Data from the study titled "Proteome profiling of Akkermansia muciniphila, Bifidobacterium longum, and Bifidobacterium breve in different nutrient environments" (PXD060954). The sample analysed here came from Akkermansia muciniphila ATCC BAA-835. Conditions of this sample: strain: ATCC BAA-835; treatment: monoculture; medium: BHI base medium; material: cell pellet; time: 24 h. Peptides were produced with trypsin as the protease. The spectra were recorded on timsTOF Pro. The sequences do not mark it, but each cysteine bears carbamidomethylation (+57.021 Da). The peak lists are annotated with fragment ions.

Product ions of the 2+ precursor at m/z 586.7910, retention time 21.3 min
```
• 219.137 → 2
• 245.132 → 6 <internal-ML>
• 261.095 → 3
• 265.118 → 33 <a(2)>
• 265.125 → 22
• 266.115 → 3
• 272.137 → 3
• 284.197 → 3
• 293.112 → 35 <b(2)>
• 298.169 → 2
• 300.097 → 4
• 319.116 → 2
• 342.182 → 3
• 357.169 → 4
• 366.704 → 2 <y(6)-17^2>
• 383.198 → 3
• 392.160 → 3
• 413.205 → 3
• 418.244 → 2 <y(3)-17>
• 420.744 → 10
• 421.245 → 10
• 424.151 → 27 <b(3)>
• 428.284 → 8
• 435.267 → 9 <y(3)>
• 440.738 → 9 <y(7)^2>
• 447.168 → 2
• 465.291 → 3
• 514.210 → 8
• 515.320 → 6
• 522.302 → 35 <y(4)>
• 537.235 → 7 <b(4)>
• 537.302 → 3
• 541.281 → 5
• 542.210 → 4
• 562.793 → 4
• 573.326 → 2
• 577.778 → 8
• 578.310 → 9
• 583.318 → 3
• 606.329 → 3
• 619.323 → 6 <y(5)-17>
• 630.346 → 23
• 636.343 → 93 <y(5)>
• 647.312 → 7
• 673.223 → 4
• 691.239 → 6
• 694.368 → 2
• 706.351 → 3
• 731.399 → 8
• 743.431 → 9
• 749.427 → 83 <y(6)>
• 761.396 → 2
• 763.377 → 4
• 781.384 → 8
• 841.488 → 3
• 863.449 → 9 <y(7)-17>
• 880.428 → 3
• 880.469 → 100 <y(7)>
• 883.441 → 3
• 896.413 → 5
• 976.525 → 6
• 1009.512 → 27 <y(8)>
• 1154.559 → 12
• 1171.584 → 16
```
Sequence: YEMLNSLFR (0.99)
Formula: C53H81N13O15S | Calculated monoisotopic mass: 1171.5696 Da | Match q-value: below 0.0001 | Organism: Akkermansia muciniphila | Residues whose order the peaks leave open: L7-R9